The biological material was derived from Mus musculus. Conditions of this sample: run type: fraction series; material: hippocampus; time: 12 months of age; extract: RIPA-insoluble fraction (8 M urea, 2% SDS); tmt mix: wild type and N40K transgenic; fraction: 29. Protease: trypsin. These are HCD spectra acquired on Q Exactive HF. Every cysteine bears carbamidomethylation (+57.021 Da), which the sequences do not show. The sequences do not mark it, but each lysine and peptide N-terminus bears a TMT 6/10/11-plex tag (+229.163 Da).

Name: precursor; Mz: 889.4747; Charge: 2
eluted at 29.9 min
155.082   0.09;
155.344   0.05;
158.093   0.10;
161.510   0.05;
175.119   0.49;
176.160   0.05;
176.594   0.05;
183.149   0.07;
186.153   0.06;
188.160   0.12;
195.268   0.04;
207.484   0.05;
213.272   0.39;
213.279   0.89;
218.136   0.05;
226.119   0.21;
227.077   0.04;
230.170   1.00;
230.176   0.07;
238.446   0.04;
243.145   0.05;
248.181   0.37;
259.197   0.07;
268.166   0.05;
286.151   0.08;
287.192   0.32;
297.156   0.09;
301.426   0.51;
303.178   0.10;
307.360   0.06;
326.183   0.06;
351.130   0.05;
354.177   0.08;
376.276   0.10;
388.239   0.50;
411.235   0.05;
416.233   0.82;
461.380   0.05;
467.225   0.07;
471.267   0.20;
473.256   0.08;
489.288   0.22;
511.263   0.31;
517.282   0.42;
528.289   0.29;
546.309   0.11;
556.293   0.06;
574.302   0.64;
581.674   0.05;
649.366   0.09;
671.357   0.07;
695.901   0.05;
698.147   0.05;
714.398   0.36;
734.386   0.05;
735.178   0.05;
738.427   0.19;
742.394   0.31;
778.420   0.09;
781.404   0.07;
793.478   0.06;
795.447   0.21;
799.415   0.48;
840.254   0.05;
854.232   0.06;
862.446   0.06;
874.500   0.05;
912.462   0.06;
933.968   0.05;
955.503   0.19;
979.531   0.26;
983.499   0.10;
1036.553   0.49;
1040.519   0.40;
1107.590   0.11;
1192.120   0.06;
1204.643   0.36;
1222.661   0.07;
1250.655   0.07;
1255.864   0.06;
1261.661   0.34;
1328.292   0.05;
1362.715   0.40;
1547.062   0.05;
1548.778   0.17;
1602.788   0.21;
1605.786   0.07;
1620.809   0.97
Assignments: 175.119 [y1+ +R], 303.178 [y3+ +GA], 471.267 [y5+ +PA], 528.289 [y6+ +G], 738.427 [y8+ +PI], 795.447 [y9+ +G], 979.531 [y11+ +P[Oxidation]A], 1036.553 [y12+ +G], 1107.590 [y13+ +A], 1204.643 [y14+ +P], 1261.661 [y15+ +G], 1362.715 [y16+ +T], 287.192 [b1+ +G], 416.233 [b2+ +E], 517.282 [b3+ +T], 574.302 [b4+ +G], 671.357 [b5+ +P], 742.394 [b6+ +A], 799.415 [b7+ +G], 912.462 [b8+ +P[Oxidation]], 983.499 [b9+ +A], 1040.519 [b10+ +G], 1250.655 [b12+ +PI], 158.093 [y1-NH3+], 286.151 [y3-NH3+], 511.263 [y6-NH3+], 778.420 [y9-NH3+], 556.293 [b4-H2O+], 781.404 [b7-H2O+], 259.197 [a1+], 388.239 [a2+], 489.288 [a3+], 546.309 [a4+], 714.398 [a6+], 955.503 [a9+], 1222.661 [a12+], 155.082 [internal-GP], 226.119 [internal-GPA], 268.166 [internal-GPI], 297.156 [internal-PAGA], 467.225 [internal-PAGP[Oxidation]AG], 230.170 [cleaved tag]
Candidates:
1. GETGPAGP[Oxidation]AGPIGPAGAR - fairly confident
Precursor mass error: +1.5 ppm
Share of listed intensity explained: 65%
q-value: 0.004
Protein's organism: Mus musculus
Precursor neutral mass: 1776.935 Da
Residues the ladder does not order: P11-I12, P14-A15, G16-A17